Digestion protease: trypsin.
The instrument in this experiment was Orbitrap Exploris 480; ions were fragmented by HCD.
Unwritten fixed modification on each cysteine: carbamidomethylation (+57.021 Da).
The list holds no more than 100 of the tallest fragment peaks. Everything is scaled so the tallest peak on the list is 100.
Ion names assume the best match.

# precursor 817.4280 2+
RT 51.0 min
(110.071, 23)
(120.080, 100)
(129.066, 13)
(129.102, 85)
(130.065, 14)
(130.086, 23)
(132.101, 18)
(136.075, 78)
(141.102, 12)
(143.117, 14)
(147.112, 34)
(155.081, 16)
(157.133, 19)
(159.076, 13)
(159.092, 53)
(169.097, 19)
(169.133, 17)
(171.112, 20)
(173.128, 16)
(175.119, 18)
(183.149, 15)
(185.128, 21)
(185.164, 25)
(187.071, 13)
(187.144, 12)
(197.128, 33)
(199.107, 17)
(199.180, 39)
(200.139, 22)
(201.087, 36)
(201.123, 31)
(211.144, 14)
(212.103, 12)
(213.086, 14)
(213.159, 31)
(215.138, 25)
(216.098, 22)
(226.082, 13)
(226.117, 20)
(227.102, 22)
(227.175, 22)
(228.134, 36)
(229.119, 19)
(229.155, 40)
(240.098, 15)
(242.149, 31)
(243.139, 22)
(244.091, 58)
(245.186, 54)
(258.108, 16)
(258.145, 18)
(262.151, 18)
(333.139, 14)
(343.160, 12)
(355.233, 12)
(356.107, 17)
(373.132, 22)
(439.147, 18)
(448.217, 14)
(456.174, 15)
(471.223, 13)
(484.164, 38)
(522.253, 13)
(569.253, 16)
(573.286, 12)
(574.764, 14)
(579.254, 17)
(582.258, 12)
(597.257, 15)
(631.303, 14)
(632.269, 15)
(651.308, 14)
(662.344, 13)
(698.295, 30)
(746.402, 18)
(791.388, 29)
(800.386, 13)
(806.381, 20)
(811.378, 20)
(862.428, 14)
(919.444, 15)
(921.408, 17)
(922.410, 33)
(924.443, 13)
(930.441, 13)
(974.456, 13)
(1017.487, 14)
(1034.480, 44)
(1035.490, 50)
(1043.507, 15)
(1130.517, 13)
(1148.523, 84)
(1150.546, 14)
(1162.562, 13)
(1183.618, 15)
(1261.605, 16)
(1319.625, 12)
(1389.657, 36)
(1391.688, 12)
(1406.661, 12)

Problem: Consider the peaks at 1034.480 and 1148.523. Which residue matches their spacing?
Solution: Observed difference: 114.043. Matching residue: asparagine (N). Residue mass: 114.043.

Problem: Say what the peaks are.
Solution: 120.080: imm. F, 132.101: y(1), 199.107: b(2)-NH3, 227.175: y(2)-H2O, 240.098: internal-EAG-H2O, 242.149: internal-IGA, 244.091: internal-AGD, 245.186: y(2), 258.108: internal-EAG, 343.160: internal-DNI, 355.233: y(4)-H2O, 373.132: internal-EAGD, 574.764: b(11)²⁺, 631.303: b(12)²⁺, 651.308: b(13)-NH3²⁺, 662.344: b(6), 791.388: b(7), 862.428: b(8), 919.444: b(9), 1034.480: b(10), 1035.490: b(10) M+1, 1130.517: b(11)-H2O, 1148.523: b(11), 1261.605: b(12), 1389.657: b(14)

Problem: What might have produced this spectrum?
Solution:
#1 KSLDFAEAGDNIGALL - very strong

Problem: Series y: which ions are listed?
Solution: y1 and y2.

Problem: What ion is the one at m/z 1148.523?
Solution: The peak at m/z 1148.523 is the ion b(11), which here means the first 11 residues (KSLDFAEAGDN), charge 1+.

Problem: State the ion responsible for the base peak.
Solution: m/z 120.080, ion imm. F, the immonium ion of phenylalanine.

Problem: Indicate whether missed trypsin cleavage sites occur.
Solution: Total missed: 1 (after K1).